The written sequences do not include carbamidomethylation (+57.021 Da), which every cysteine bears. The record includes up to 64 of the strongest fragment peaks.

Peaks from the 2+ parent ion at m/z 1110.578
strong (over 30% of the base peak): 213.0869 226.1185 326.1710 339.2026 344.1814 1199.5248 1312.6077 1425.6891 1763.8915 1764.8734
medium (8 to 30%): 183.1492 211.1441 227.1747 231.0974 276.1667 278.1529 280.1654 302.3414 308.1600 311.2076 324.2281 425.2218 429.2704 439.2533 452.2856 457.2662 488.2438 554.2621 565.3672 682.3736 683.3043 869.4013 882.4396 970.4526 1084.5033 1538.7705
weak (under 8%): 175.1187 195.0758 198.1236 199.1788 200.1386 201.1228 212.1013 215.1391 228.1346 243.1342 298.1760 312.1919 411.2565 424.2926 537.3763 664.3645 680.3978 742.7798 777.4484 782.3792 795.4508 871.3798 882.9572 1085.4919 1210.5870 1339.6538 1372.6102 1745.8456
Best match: ETLLPQILLDNTSVEEFMK
Estimated confidence: confident, 99%
Modified residues: none; Chemical formula: C99H162N22O33S; Theoretical neutral mass: 2219.1395 Da; Matched intensity: 79%; Bond coverage: 15 of 18; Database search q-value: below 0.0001; Residues whose order the peaks leave open: E1-T2, P5-Q6, M18-K19
Labelled peaks: 1763.8915: y15, 326.1710: b3-H2O, 226.1185: int PQ, 344.1814: b3, 339.2026: int LPQ, 1312.6077: y11, 1425.6891: y12, 213.0869: b2-H2O, 1199.5248: y10, 452.2856: int LLPQ, 1084.5033: y9, 1538.7705: y13, 211.1441: int LP, 231.0974: b2, 683.3043: y5, 324.2281: int LLP, 869.4013: y7, 970.4526: y8, 882.4396: y15 2+, 457.2662: b4, 425.2218: y3, 429.2704: a4, 554.2621: y4, 278.1529: y2, 565.3672: int PQILL, 183.1492: int LP-CO, 227.1747: int LL, 439.2533: b4-H2O, 682.3736: b6, 680.3978: int PQILLD, 664.3645: b6-H2O, 215.1391: int TL, 199.1788: int LL-CO, 782.3792: y6, 198.1236: int PQ-CO, 795.4508: b7, 777.4484: b7-H2O

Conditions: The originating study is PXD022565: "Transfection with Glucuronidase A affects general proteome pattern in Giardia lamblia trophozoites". Source organism: Giardia duodenalis assemblage B. Sample details: strain: WBC6; material: trophozoites; genotype: wild type (untransfected); medium: modified TYI-S-33. Proteolysis was carried out with trypsin. Instrument and fragmentation method: Q Exactive HF, HCD.